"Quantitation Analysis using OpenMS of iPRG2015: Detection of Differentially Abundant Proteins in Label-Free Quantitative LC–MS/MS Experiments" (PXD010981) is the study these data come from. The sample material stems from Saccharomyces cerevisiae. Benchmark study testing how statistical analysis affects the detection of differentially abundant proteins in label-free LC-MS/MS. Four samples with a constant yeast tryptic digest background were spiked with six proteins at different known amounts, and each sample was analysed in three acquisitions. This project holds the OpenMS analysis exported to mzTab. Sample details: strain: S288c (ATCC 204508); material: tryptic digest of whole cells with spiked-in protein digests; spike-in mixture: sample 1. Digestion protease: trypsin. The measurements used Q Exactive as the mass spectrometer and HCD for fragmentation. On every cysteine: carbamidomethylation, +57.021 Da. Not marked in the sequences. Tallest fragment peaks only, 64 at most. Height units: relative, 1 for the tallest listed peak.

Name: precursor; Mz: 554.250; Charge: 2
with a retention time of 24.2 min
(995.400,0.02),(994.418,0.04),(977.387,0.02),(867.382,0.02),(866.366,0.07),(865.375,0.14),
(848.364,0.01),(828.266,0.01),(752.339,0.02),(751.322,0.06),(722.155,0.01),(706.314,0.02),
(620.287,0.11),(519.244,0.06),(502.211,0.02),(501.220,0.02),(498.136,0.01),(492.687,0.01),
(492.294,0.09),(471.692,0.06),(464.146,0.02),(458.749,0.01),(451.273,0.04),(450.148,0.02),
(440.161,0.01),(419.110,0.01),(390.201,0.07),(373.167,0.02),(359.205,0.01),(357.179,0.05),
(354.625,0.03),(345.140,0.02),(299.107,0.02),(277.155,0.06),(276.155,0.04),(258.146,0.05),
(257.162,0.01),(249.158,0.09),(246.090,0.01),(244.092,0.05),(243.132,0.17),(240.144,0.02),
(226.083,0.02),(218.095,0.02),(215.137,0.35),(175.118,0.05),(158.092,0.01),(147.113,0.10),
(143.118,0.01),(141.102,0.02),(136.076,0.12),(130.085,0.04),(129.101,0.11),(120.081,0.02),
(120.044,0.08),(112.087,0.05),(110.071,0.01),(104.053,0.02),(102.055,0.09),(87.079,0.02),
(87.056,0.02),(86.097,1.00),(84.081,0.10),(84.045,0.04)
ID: IENMTENEK (0.99)
Molecular formula: C44H74N12O19S
Explained intensity: 71%
Backbone bonds with an ion: 8 of 8
Protein match: Transcriptional regulatory protein SIN3 (SIN3, P22579)
Location: 838-846
Taxon: Saccharomyces cerevisiae
Stretches of unproven order: none
Ion assignments:
- imm. E-H2O, 84.045
- imm. K-NH3, 84.081
- imm. L/I, 86.097
- imm. N, 87.056
- imm. E, 102.055
- imm. M, 104.053
- y1-H2O, 129.101
- y1-NH3, 130.085
- y1, 147.113
- a2, 215.137
- NM-CO internal, 218.095
- EN-H2O internal, 226.083
- b2, 243.132
- EN internal, 244.092
- NM internal, 246.090
- y2-H2O, 258.146
- y2, 276.155
- TEN internal, 345.140
- b3, 357.179
- y3-NH3, 373.167
- y3, 390.201
- y4-NH3, 502.211
- y4, 519.244
- y5, 620.287
- y6, 751.322
- y7, 865.375
- y8-NH3, 977.387
- y8, 994.418